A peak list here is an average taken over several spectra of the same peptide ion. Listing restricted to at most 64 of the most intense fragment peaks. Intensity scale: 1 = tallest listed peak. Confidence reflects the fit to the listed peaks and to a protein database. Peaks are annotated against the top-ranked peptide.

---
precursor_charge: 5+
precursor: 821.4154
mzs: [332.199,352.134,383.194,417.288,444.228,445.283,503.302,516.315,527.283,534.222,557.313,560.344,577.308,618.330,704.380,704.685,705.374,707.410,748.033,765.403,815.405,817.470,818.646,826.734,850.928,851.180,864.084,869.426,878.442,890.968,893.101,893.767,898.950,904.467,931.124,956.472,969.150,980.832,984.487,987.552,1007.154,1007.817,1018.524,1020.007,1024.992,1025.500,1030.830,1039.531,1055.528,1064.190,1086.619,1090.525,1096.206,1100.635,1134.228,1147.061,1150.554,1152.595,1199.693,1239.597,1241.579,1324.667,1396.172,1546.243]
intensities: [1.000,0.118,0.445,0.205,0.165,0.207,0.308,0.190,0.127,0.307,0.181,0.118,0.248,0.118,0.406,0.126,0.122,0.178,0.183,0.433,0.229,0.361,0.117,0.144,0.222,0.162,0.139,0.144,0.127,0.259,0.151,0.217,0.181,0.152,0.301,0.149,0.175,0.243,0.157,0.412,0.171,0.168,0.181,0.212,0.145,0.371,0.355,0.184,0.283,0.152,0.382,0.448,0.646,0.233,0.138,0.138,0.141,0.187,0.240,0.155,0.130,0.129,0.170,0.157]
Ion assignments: 503.302 = y_4, 618.330 = y_5, 1039.531 = y_9, 1324.667 = y_12, 898.950 = y_17²⁺, 956.472 = y_18²⁺, 1024.992 = y_19²⁺, 1090.525 = y_20²⁺, 1147.061 = y_21²⁺, 1239.597 = y_23²⁺, 826.734 = y_23³⁺, 869.426 = y_24³⁺, 893.101 = y_25³⁺, 1396.172 = y_26²⁺, 931.124 = y_26³⁺, 1007.154 = y_28³⁺, 1030.830 = y_29³⁺, 1096.206 = y_31³⁺, 332.199 = b_3, 445.283 = b_4, 704.380 = b_6, 817.470 = b_7, 984.487 = b_28³⁺, 417.288 = a_4, 383.194 = int. PVAD, 444.228 = int. AIMQ, 705.374 = b_6 M+1
Putative peptide: LFAIMQLPVADINAQNAIMHDGKASEGDIQGHVDGWIK
Posterior probability: 99%
Close rivals: none
Theoretical neutral mass: 4102.0405 Da | Species: Escherichia coli | Order not fixed by the main ion series: L1-A3, M5-Q6, P8-V9, D11-I12, N16-A17, G22-E26, G27-D28, Q30-V33, G35-K38

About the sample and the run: The sample under study is from Escherichia coli. Tandem mass spectra were obtained by HCD.